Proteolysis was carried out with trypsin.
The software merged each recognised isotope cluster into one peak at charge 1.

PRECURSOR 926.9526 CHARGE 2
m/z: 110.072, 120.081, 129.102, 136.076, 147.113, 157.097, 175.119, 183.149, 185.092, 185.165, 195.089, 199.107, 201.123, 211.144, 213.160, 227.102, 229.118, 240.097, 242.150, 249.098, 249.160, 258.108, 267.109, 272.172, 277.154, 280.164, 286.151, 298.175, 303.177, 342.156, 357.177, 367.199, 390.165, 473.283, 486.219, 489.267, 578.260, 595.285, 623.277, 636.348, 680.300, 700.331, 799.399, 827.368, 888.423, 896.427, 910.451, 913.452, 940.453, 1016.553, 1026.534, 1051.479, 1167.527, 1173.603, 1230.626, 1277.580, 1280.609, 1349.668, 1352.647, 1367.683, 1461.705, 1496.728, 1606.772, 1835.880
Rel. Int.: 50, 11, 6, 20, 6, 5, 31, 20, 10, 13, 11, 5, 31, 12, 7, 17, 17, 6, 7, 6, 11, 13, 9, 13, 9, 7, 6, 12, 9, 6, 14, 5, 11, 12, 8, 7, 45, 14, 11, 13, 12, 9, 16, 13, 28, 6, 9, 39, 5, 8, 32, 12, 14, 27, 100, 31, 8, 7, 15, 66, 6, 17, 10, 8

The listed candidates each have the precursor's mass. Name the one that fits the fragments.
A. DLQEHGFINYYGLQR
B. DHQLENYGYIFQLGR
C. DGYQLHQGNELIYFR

Choice A (DLQEHGFINYYGLQR).

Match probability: 99%
Assignments:
| m/z | ion |
|---|---|
| 110.072 | imm(H) |
| 120.081 | imm(F) |
| 136.076 | imm(Y) |
| 175.119 | y1 |
| 195.089 | HG internal |
| 201.123 | a2 |
| 229.118 | b2 |
| 240.097 | QE-H2O internal |
| 242.150 | LQ internal |
| 249.098 | EH-H2O internal |
| 258.108 | QE internal |
| 267.109 | EH internal |
| 286.151 | y2-NH3 |
| 303.177 | y2 |
| 342.156 | HGF internal |
| 357.177 | b3 |
| 473.283 | y4 |
| 486.219 | b4 |
| 595.285 | a5 |
| 623.277 | b5 |
| 636.348 | y5 |
| 680.300 | b6 |
| 827.368 | b7 |
| 896.427 | y7-NH3 |
| 913.452 | y7 |
| 940.453 | b8 |
| 1026.534 | y8 |
| 1173.603 | y9 |
| 1230.626 | y10 |
| 1367.683 | y11 |
| 1496.728 | y12 |
| 1606.772 | y13-H2O |